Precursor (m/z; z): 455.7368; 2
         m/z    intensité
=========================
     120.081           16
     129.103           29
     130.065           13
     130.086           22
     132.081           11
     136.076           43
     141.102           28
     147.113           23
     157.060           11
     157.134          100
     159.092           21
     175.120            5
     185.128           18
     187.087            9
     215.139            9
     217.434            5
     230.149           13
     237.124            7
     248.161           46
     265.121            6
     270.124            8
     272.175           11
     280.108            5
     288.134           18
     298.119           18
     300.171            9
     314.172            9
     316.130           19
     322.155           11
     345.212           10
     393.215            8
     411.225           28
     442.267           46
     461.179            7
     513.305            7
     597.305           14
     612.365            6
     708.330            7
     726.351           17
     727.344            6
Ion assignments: 129.103 (y1-H2O), 130.086 (y1-NH3), 136.076 (immonium Y), 147.113 (y1), 157.134 (a2), 159.092 (immonium W), 185.128 (b2), 230.149 (y2-H2O), 237.124 (internal YT-CO), 248.161 (y2), 265.121 (internal YT), 288.134 (internal EW-CO), 298.119 (internal EW-H2O), 314.172 (b3), 316.130 (internal EW), 393.215 (y3-H2O), 411.225 (y3), 597.305 (y4), 726.351 (y5)
Peptide: ALEWYTK
ID confidence: 99%
Mods: none | Molecular formula: C44H63N9O12 | Mass error: -0.6 ppm | Share of listed intensity explained: 66% | Bonds covered: 5 of 6 | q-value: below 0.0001 | From protein: Exported protein (PMI0007, B4F2V3) | Neutral mass: 909.459 Da

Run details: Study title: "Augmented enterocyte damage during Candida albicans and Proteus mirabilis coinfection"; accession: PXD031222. The study covers Candida albicans and Proteus mirabilis HI4320. Sample details: strain: HI4320; medium: KBM cell culture medium; treatment: none (unconditioned medium); time: 5 h. For digestion, trypsin was used. Spectrometer: Q Exactive HF.